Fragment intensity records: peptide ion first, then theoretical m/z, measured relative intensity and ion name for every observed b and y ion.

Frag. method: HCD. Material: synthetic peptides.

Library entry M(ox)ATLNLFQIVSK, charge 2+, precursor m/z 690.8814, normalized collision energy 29
147.113 0.11 (y1), 219.080 1.00 (b2), 234.145 0.49 (y2), 320.127 0.33 (b3), 333.213 0.31 (y3), 433.212 0.04 (b4)
446.297 0.20 (y4), 547.254 0.06 (b5), 574.356 0.20 (y5), 660.339 0.09 (b6), 721.424 0.46 (y6), 807.407 0.02 (b7)
834.508 0.26 (y7), 935.466 0.03 (b8), 948.551 0.54 (y8), 1048.550 0.03 (b9), 1061.635 0.36 (y9), 1147.618 0.02 (b10)
1162.683 0.35 (y10), 1233.720 0.07 (y11)

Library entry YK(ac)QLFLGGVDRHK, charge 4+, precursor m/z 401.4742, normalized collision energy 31
147.113 0.40 (y1), 284.172 0.04 (y2), 334.176 0.86 (b2), 356.198 0.20 (y6^2+), 384.709 0.79 (y7^2+), 440.273 0.25 (y3)
441.251 0.45 (y8^2+), 462.235 1.00 (b3), 555.300 0.29 (y4), 575.319 0.41 (b4), 654.368 0.06 (y5), 711.390 0.14 (y6)
768.411 0.39 (y7)

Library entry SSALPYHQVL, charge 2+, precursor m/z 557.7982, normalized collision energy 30
132.102 0.07 (y1), 175.071 0.12 (b2), 231.170 0.03 (y2), 246.108 0.61 (b3), 359.193 0.11 (b4), 359.229 0.01 (y3)
378.706 0.14 (y6^2+), 435.248 0.03 (y7^2+), 442.717 0.02 (b8^2+), 496.288 0.19 (y4), 659.351 0.03 (y5), 756.404 1.00 (y6)
869.488 0.15 (y7), 884.426 0.05 (b8), 940.525 0.08 (y8), 983.495 0.04 (b9)

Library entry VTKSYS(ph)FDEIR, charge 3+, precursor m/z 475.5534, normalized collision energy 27
175.119 0.30 (y1), 201.123 0.42 (b2), 266.640 0.07 (y4^2+), 288.203 0.55 (y2), 417.246 0.54 (y3), 532.273 1.00 (y4)
612.768 0.39 (y9^2+), 663.292 1.00 (y10^2+), 679.341 0.20 (y5), 1096.435 0.22 (y8)

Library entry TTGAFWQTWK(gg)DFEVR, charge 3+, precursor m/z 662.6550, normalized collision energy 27
203.103 0.42 (b2), 260.124 0.06 (b3), 274.187 0.12 (y2), 331.161 0.09 (b4), 403.230 0.08 (y3), 454.235 0.11 (y6^2+)
478.230 0.04 (b5), 547.275 0.13 (y7^2+), 550.298 0.14 (y4), 597.799 0.13 (y8^2+), 661.828 0.09 (y9^2+), 664.309 0.04 (b6)
665.325 0.39 (y5), 754.868 0.38 (y10^2+), 792.367 0.03 (b7), 828.402 0.31 (y11^2+), 863.920 0.13 (y12^2+), 892.431 1.00 (y13^2+)
893.415 0.15 (b8), 907.463 0.28 (y6), 942.955 0.13 (y14^2+), 1093.542 0.20 (y7), 1194.590 0.32 (y8), 1322.649 0.13 (y9)